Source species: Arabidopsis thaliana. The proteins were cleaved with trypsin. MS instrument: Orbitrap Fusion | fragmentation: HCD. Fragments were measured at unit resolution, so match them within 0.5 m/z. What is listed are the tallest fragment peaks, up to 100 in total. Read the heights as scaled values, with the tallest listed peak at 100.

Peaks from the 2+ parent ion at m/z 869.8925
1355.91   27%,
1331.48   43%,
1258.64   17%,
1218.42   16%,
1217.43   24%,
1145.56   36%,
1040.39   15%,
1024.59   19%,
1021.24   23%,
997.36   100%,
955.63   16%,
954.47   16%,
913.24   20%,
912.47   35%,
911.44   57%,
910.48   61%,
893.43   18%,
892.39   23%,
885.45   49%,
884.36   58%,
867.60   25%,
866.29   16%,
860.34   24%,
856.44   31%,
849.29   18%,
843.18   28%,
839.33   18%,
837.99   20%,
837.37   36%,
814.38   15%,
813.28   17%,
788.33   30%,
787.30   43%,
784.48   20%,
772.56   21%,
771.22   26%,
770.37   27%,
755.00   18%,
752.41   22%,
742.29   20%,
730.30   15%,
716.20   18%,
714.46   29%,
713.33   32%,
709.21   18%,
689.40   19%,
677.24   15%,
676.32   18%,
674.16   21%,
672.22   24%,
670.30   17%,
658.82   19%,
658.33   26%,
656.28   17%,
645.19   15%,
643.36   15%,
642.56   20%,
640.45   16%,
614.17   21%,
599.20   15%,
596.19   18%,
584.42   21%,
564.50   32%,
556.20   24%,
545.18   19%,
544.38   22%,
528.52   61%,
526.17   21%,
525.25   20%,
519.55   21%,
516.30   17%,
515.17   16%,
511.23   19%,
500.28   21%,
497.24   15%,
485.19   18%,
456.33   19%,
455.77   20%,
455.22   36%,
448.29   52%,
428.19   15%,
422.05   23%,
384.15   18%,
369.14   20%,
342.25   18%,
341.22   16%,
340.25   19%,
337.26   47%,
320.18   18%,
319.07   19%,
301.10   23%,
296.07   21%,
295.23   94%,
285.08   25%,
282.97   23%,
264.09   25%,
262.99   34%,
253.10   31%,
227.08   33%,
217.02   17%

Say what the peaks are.
- 295.23: y2
- 837.37: y7
- 262.99: b2
- 448.29: b4
- 545.18: b5
- 674.16: b6
- 787.30: b7
- 1217.43: b11
- 1331.48: b12
- 656.28: b6-18
- 884.36: b8-18
- 1218.42: b11 iso1

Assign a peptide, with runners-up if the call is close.
FDGQPELDEEGNILY (99%)

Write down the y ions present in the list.
y2 and y7.

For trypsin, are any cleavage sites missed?
Count: 0.

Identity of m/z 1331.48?
The peak at m/z 1331.48 is the ion b12, which here means the first 12 residues (FDGQPELDEEGN), charge 1+.

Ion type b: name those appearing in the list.
b2, b4, b5, b6, b7, b11 and b12.